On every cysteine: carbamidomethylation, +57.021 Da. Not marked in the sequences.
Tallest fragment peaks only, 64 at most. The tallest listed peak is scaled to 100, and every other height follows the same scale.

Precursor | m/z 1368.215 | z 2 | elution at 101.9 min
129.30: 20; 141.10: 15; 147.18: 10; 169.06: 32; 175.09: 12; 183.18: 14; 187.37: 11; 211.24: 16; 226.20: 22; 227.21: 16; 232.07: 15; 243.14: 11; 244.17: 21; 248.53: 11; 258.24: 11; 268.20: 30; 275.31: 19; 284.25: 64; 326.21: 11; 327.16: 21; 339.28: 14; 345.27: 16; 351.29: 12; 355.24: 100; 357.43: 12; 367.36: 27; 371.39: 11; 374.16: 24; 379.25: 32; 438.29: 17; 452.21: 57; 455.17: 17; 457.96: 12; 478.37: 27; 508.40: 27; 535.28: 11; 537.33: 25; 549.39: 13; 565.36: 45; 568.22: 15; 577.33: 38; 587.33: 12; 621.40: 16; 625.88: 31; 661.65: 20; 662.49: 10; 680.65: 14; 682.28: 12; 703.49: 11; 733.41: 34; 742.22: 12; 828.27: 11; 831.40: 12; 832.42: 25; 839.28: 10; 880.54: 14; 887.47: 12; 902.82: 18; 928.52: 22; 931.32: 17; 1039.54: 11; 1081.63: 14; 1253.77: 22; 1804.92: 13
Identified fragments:
y_1 +R: 175.09
y_2 +G: 232.07
y_3 +I: 345.27
y_4 +Y: 508.40
y_5 +L: 621.40
y_13^2+: 742.22
y_17: 1804.92
b_2 +(+26.02)-AA: 169.06
b_3 +G: 226.20
b_4 +E: 355.24
b_5 +P: 452.21
b_6 +L: 565.36
b_8 +PA: 733.41
b_9 +V: 832.42
b_12-18: 1081.63
a_2: 141.10
a_6: 537.33
y_11 or b_14: 1253.77
Proposed sequence: (+26.02)-AAGEPLPAVVPAGPDNPMGLYALYIGR
Est. probability: 0.90
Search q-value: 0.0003; Precursor neutral mass: 2734.415 Da; Order taken from the database: A1-A2, P7-A8, P11-P14, D15-A22

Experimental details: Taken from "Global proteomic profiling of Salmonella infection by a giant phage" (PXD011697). Biological source: Salmonella phage SPN3US. Recorded for this sample: material: cells; medium: M9CA medium with glucose. The enzyme used for digestion was trypsin. Source instrument: Orbitrap Fusion Lumos. Low-resolution MS/MS; allow 0.5 m/z on fragment masses.